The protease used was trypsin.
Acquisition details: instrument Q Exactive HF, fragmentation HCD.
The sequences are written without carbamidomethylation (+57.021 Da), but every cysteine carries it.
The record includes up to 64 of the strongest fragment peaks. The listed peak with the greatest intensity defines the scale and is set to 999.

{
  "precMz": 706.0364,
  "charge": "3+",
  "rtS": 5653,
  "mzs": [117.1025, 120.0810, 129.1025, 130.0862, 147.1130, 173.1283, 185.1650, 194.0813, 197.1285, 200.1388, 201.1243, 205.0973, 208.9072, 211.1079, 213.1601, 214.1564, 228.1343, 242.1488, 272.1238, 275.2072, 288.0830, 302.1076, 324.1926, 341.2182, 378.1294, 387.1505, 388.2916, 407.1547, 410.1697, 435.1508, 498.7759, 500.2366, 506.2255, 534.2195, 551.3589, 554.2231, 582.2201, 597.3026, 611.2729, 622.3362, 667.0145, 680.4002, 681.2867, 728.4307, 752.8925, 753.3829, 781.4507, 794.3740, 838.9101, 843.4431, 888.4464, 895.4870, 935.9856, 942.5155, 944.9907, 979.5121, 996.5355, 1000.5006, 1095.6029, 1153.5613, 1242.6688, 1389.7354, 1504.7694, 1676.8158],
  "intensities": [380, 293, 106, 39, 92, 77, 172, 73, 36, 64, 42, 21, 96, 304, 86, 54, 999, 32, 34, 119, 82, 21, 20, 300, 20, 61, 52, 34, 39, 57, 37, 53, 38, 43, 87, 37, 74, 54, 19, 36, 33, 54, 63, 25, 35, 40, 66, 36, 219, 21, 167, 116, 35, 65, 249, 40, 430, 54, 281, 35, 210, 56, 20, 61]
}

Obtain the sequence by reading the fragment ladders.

Neutral precursor mass: 2115.087 Da, from m/z 706.0364 at charge 3+.

Stepping through the y ions from the C-terminus, beginning from water plus a proton (19.018):
y1 147.1130: +128.0952 = K
y2 275.2072: +128.0942 = K
y3 388.2916: +113.0844 = L/I
y4 551.3589: +163.0673 = Y
y5 680.4002: +129.0413 = E
y6 781.4507: +101.0505 = T
y7 895.4870: +114.0363 = N
y8 996.5355: +101.0485 = T
y9 1095.6029: +99.0674 = V
y10 1242.6688: +147.0659 = F
y11 1389.7354: +147.0666 = F
y12 1504.7694: +115.0340 = D
y14 1676.8158: +172.0464 = a gap that fits D + G (order open)
Last y ion to MH+: 439.28 = a gap (residues unknown)

b ions: N-terminus first, starting mass one proton (1.007):
b2 228.1343: +227.1270 = a gap that fits A + R, or L/I + N, or Q + V (order open)
b3 341.2182: +113.0839 = L/I

From b 341.2182, y 1676.8158 and the neutral mass: 99.07 = V

That gives [gap 227.1270]LV[gap 172.0464]DFFVTNTEYLKK; these steps do not settle the rest. L is written for L/I.

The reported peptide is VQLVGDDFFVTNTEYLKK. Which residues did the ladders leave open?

VQ weighs 227.127, for the gap of 227.1270.
GD weighs 172.048, for the gap of 172.0464.
The whole peptide comes to 2115.089 Da, against 2115.087 measured.

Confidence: 0.99
Fragment matches:
b_2: 228.1343
y_8: 996.5355
b_2-NH3: 211.1079
b_3: 341.2182
imm(F): 120.0810
y_9: 1095.6029
y_16^2: 944.9907
y_14^2: 838.9101
y_10: 1242.6688
internal LV-CO: 185.1650
y_15^2: 888.4464
y_2: 275.2072
y_7: 895.4870
y_1-H2O: 129.1025
y_1: 147.1130
y_4: 551.3589
internal LV: 213.1601
internal GDD: 288.0830
internal VT-CO: 173.1283
y_6: 781.4507
a_2: 200.1388
y_14: 1676.8158
internal VGDD: 387.1505
internal GDDF: 435.1508
y_11: 1389.7354
internal QL-CO: 214.1564
y_5: 680.4002
y_17-NH3^2: 1000.5006
y_3: 388.2916
internal VT: 201.1243
y_8-NH3: 979.5121
y_1-NH3: 130.0862
internal DFF: 410.1697
y_8^2: 498.7759
y_12^2: 752.8925
y_16-H2O^2: 935.9856
internal VGD: 272.1238
internal QL: 242.1488
y_12: 1504.7694
internal DDF: 378.1294
b_3-NH3: 324.1926